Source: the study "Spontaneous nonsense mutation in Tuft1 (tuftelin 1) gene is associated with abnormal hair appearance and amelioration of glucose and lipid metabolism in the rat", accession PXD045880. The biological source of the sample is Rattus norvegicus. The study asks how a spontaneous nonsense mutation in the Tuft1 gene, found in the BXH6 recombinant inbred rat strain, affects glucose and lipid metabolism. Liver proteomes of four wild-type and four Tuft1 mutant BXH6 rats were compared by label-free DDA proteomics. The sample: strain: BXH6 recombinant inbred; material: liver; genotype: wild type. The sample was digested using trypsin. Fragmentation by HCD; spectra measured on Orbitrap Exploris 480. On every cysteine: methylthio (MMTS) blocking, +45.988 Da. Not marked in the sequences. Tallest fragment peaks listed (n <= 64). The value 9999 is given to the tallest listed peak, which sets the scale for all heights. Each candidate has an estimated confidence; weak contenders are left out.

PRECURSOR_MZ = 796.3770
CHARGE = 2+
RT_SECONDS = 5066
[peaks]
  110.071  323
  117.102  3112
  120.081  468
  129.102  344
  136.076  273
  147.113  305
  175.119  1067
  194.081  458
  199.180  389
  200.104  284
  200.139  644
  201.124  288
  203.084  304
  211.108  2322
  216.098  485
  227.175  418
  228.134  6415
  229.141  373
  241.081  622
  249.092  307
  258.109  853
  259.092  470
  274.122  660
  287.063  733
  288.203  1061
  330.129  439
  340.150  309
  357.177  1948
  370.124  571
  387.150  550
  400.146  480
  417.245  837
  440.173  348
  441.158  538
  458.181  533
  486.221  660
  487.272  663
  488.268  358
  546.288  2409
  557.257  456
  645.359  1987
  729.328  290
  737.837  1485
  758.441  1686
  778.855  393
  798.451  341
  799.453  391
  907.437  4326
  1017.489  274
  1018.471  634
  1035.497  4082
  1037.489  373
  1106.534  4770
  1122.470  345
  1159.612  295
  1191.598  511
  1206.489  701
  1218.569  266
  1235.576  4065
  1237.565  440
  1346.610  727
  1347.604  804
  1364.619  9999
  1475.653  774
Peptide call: VQEEAQCLVEELR 99%
Theoretical neutral mass: 1590.7382 Da | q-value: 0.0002 | Order not shown by the fragments: V1-Q2
Marked peaks:
175.119	y1 +R
288.203	y2 +L
417.245	y3 +E
546.288	y4 +E
645.359	y5 +V
758.441	y6 +L
907.437	y7 +C
1035.497	y8 +Q
1106.534	y9 +A
1235.576	y10 +E
1364.619	y11 +E
228.134	b2 +VQ
357.177	b3 +E
486.221	b4 +E
557.257	b5 +A
1017.489	y8-H2O
1018.471	y8-NH3
1346.610	y11-H2O
1475.653	y12-NH3
737.837	y12-H2O++
211.108	b2-NH3
340.150	b3-NH3
200.139	a2
200.104	internal AQ
241.081	internal EE-H2O
258.109	internal QE
259.092	internal EE
330.129	internal EEA
387.150	internal QEE
1347.604	y11-H2O M+1